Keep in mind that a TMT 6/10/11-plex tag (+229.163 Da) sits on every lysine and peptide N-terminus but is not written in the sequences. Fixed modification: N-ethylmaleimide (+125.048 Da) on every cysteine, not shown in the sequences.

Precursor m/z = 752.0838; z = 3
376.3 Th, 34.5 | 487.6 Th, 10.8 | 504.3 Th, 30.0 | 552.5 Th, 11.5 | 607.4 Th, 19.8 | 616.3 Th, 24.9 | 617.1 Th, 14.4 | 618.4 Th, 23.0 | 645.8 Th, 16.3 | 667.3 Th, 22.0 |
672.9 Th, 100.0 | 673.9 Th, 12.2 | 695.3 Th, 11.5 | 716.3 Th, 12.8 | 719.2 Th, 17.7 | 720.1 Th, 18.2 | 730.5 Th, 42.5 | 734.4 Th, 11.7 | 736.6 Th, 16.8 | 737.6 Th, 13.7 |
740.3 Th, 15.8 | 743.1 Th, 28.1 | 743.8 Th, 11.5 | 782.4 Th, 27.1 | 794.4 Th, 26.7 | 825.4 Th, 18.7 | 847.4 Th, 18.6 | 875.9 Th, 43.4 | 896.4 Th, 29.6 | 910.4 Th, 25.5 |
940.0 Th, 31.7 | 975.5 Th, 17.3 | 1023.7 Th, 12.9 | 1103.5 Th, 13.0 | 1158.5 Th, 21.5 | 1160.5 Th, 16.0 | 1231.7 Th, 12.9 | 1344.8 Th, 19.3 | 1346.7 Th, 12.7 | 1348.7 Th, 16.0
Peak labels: 376.3 y1, 504.3 y2, 667.3 y3, 782.4 y4, 910.4 y5, 1023.7 y6, 618.4 b3, 847.4 b5, 975.5 b6, 1103.5 b7, 552.5 b7++, 1231.7 b8, 616.3 b8++, 1344.8 b9, 672.9 b9++, 794.4 b11++, 875.9 b12++, 940.0 b13++, 695.3 y9-H2O++, 607.4 b8-H2O++
Peptide matches: {"QIFTQQQQLQDYQK": 0.99}
PTMs: only the fixed ones; Precursor mass error: +6.0 ppm; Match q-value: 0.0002; Protein's organism: Mus musculus; Neutral mass: 2253.230 Da; Residues whose order the peaks leave open: Q1-F3, T4-Q5

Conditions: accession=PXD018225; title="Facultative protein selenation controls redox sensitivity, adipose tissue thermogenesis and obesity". Taxon: Mus musculus. Digestion: trypsin. Mass spectrometer: LTQ Orbitrap Velos. Fragmentation method: CID. Expect fragment mass errors of up to 0.5 m/z.